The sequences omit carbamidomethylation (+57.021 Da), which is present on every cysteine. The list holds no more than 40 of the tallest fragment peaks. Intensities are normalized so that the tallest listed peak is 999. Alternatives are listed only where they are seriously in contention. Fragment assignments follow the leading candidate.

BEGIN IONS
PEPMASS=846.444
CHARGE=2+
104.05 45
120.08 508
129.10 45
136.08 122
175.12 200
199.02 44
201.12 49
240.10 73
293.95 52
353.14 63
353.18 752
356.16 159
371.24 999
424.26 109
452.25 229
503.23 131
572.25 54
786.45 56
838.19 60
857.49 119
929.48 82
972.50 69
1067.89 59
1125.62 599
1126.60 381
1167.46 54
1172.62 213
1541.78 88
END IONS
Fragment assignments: 175.12 = y1 +R | 371.24 = y3 +PV | 786.45 = y7 | 857.49 = y8 +A | 972.50 = y9 +D | 1172.62 = y11 +SL | 120.08 = imm(F)
Candidates: {"CVLFSLDATNTVPVR": 0.90}
Modified residues: only the fixed ones; Formula: C74H122N20O23S; Calculated monoisotopic mass: 1690.8712 Da; Matched intensity: 40%; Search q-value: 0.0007; From protein: Inosine-adenosine-guanosine-nucleoside hydrolase (Tb03.27C5.420, Q57ZL6); Location: 205-219; Organism: Trypanosoma brucei; Observed mass: 1690.873 Da

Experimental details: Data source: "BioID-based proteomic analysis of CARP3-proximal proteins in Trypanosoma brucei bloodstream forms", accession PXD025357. The sample was obtained from Trypanosoma brucei. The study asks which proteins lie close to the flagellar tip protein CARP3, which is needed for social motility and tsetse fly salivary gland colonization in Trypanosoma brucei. The protease here was trypsin. Instrument: Q Exactive. Processing: isotope clusters collapsed and converted to charge 1; other peaks left as measured.